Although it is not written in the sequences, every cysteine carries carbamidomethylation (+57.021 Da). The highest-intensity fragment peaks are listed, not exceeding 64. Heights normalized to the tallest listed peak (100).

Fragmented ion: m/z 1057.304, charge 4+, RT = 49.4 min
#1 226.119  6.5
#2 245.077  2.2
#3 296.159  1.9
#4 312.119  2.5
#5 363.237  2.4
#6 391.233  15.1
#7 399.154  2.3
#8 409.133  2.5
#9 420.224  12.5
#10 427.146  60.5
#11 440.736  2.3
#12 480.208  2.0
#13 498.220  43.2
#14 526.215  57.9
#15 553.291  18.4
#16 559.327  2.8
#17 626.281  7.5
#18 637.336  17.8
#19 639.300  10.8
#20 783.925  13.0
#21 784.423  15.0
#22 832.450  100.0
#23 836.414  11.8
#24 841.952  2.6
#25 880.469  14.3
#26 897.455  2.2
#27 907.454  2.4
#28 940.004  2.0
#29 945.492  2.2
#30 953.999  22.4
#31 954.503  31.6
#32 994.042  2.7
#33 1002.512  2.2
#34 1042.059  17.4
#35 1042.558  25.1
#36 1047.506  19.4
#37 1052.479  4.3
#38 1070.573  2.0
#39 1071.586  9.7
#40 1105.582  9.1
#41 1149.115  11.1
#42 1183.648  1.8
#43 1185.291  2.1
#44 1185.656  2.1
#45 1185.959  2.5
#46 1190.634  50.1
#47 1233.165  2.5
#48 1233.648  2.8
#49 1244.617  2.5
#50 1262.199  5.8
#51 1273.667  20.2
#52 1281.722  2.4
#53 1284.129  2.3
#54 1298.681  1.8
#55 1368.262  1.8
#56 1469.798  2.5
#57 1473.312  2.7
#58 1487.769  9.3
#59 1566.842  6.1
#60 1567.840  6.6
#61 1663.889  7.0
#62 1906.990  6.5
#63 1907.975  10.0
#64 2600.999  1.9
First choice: QAEDVLPPTSDQPLPDTKPLPPPQPPPVPAPQPQQSPAPR picked at isotope +1
ID confidence: 0.40
Other candidates: Q[Deamidated]AEDVLPPTSDQPLPDTKPLPPPQPPPVPAPQPQQSPAPR, probability 0.10; QAEDVLPPTSDQPLPDTKPLPPPQ[Deamidated]PPPVPAPQPQQSPAPR, probability 0.05; something unlisted, probability 0.45
Precursor neutral mass: 4225.187 Da (M+1 peak)
Marked peaks, assuming the first: 880.469 -> y8; 440.736 -> y8 2+; 1105.582 -> y10; 553.291 -> y10 2+; 1273.667 -> y12; 637.336 -> y12 2+; 1469.798 -> y14; 1566.842 -> y15; 783.925 -> y15 2+; 1663.889 -> y16; 832.450 -> y16 2+; 1042.059 -> y20 2+; 1190.634 -> y34 3+; 312.119 -> b3-NH3; 427.146 -> b4-NH3; 526.215 -> b5-NH3; 639.300 -> b6-NH3; 226.119 -> internal QP; 245.077 -> internal ED; 296.159 -> internal PPT; 391.233 -> internal PPPV; 420.224 -> internal PPPQ; 498.220 -> internal PPTSD; 559.327 -> internal PPPVPA; 626.281 -> internal PPTSDQ; 784.423 -> y15 2+ isotope; 1042.558 -> y20 2+ isotope; 1567.840 -> y15 isotope

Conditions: The analysed material came from Homo sapiens. The proteins had been digested by trypsin. Tandem mass spectra were obtained by HCD.